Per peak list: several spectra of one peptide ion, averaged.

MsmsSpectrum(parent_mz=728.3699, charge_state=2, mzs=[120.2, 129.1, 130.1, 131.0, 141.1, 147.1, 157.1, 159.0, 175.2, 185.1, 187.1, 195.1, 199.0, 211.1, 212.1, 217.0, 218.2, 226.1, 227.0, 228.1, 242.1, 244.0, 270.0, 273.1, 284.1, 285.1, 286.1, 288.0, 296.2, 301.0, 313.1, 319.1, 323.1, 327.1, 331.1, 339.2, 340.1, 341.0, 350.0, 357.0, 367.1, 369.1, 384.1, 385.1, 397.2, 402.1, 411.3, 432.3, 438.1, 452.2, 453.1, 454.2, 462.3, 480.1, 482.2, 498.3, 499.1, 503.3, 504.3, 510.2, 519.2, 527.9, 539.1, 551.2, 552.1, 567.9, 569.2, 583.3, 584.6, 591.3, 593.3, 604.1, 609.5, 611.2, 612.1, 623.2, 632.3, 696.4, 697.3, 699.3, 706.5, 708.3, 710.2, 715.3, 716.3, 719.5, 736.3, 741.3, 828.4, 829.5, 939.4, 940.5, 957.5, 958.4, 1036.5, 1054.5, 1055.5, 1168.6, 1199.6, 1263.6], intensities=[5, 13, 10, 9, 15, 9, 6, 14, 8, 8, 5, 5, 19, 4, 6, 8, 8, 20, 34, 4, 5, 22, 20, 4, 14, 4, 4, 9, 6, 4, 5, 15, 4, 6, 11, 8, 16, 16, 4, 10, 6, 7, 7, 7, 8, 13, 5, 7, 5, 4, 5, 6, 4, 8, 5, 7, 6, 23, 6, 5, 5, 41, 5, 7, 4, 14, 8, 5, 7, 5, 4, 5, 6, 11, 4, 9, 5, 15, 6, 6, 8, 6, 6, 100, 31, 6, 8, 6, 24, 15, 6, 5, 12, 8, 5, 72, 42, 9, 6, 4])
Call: ASENPELPDALTAK - 0.99
Modified residues: none | Elemental formula: C62H102N16O24 | Calculated mass: 1454.7253 Da | Backbone bonds with an ion: 11 of 13
Annotated peaks: y1-H2O+ at 129.1, b2-H2O+ at 141.1, y1+ at 147.1, b2+ at 159.0, y2+ at 218.2, b3-H2O+ at 270.0, b3+ at 288.0, y3-H2O+ at 301.0, y3+ at 319.1, b4-H2O+ at 384.1, b4-NH3+ at 385.1, b4+ at 402.1, y4+ at 432.3, b5-NH3+ at 482.2, b5+ at 499.1, y5+ at 503.3, y5+ M+1 at 504.3, y10++ at 527.9, b6-NH3+ at 611.2, b6-NH3+ M+1 at 612.1, y7+ at 715.3, y7+ M+1 at 716.3, prec-H2O++ at 719.5, b7+ at 741.3, y8+ at 828.4, y8+ M+1 at 829.5, y9-H2O+ at 939.4, y9+ at 957.5, y9+ M+1 at 958.4, y10-H2O+ at 1036.5, y10+ at 1054.5, y10+ M+1 at 1055.5, y11+ at 1168.6

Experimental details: Source organism: Zea mays. Fragmentation by HCD. Fragment tolerance: 0.5 m/z.